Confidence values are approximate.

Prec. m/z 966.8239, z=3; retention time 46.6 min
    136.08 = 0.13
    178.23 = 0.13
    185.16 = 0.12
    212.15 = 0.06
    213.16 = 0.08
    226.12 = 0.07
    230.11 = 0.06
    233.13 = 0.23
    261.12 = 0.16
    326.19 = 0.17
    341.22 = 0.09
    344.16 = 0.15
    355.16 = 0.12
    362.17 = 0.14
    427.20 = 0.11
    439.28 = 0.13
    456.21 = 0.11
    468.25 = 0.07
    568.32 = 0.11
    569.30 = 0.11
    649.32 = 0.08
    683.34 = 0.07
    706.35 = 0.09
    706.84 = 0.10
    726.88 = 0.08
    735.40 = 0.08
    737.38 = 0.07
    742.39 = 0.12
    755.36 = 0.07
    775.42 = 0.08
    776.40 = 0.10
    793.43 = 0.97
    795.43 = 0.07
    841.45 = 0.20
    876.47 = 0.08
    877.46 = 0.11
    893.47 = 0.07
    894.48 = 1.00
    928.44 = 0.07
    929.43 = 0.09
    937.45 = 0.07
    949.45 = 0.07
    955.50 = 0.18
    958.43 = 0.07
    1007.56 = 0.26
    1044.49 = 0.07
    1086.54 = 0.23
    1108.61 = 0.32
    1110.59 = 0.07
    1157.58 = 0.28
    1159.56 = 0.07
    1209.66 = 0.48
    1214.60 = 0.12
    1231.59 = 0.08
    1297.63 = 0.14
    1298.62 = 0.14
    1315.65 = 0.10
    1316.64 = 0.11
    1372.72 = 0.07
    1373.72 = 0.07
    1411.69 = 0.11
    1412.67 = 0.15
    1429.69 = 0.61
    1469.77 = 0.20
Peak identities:
- 212.15: y2 +GK[+8.0142]
- 326.19: y3 +N
- 439.28: y4 +I
- 568.32: y5 +E
- 793.43: y7 +PQ
- 894.48: y8 +T
- 1007.56: y9 +I
- 1108.61: y10 +T
- 1209.66: y11 +T
- 1372.72: y12 +Y
- 1469.77: y13 +P
- 735.40: y13++
- 213.16: b2 +IV
- 341.22: b3 +Q
- 742.39: b6 +TYH
- 841.45: b7 +V
- 955.50: b8 +N
- 1086.54: b9 +M
- 1157.58: b10 +A
- 1214.60: b11 +G
- 1315.65: b12 +T
- 1429.69: b13 +N
- 775.42: y7-H2O
- 776.40: y7-NH3
- 876.47: y8-H2O
- 877.46: y8-NH3
- 726.88: y13-NH3++
- 1297.63: b12-H2O
- 1298.62: b12-NH3
- 649.32: b12-H2O++
- 1411.69: b13-H2O
- 1412.67: b13-NH3
- 706.35: b13-H2O++
- 755.36: b14-NH3++
- 937.45: b17-H2O++
- 185.16: a2
- 226.12: internal-PQ
- 230.11: internal-QT
- 233.13: internal-PY-CO
- 261.12: internal-PY
- 344.16: internal-PYT-H2O
- 355.16: internal-PQE
- 362.17: internal-PYT
- 456.21: internal-TPQE
- 468.25: internal-PQEI
- 136.08: Y immonium
- 706.84: b13-H2O++ 13C
- 1373.72: y12 13C
Possible peptides:
- IVQTYHVNMAGTNPYTTITPQEINGK[+8.0142], 0.99
Monoisotopic mass: 2897.4473 Da
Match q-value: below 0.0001
Protein: Alpha-actinin-1 (ACTN1, P12814)
Residues: 578-603
Order not shown by the fragments: I1-V2, T4-H6, P20-Q21, G25-K26

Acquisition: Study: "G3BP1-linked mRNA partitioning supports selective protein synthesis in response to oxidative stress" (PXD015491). The sample was sourced from Homo sapiens. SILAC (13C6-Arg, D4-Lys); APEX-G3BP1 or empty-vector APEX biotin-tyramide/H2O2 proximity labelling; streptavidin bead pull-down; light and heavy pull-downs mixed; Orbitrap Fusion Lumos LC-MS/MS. Conditions of this sample: strain: PC-3; material: cells; extract: streptavidin pull-down of APEX-biotinylated proteins; silac mix: light empty-vector APEX control and heavy APEX-G3BP1. The sample was digested using trypsin. Instrument and fragmentation method: Orbitrap Fusion Lumos, HCD.